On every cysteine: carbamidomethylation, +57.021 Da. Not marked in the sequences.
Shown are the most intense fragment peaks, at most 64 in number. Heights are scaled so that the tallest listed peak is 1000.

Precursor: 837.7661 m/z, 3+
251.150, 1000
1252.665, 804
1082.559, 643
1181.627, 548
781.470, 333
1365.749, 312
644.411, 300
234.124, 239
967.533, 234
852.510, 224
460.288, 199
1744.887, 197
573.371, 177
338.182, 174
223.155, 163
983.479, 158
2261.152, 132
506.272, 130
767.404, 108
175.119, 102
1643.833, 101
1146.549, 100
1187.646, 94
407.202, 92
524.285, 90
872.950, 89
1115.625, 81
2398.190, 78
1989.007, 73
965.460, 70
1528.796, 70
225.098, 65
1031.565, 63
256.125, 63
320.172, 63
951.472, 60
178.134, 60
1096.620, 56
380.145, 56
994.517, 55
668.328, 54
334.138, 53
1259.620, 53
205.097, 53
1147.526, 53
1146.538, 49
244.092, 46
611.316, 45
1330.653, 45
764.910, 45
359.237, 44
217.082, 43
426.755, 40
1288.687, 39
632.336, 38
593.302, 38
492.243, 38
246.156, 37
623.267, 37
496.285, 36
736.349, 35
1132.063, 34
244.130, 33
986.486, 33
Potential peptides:
1. LHSSVSGVTDYLAVDDAHAITLAR	very strong, 99%
PTMs: none
Monoisotopic mass: 2510.2765 Da
Intensity explained: 85%
Bonds covered: 22 of 23
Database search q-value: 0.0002
Residues whose order the peaks leave open: S4-V5
Peak annotations:
175.119,y1
246.156,y2
359.237,y3
460.288,y4
573.371,y5
644.411,y6
781.470,y7
852.510,y8
426.755,y8++
967.533,y9
1082.559,y10
1181.627,y11
1252.665,y12
1365.749,y13
1528.796,y14
764.910,y14++
1643.833,y15
1744.887,y16
872.950,y16++
994.517,y19++
2261.152,y22
2398.190,y23
251.150,b2
338.182,b3
524.285,b5
611.316,b6
668.328,b7
767.404,b8
983.479,b10
492.243,b10++
1146.538,b11
1259.620,b12
1330.653,b13
320.172,b3-H2O
407.202,b4-H2O
506.272,b5-H2O
593.302,b6-H2O
965.460,b10-H2O
223.155,a2
496.285,a5
217.082,int(TD)
225.098,int(HS)
244.130,int(VSG)
380.145,int(TDY)

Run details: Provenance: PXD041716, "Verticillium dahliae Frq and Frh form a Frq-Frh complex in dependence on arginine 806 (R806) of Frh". Derived from Verticillium dahliae JR2. Conditions of this sample: strain: JR2; material: mycelium; medium: simulated xylem medium; time: 2 days; extract: GFP pull-down eluate. Protease used: trypsin. Which instrument? Q Exactive HF. These are deconvoluted peaks, so an ion of higher charge, the precursor included, can appear at its 1+ m/z.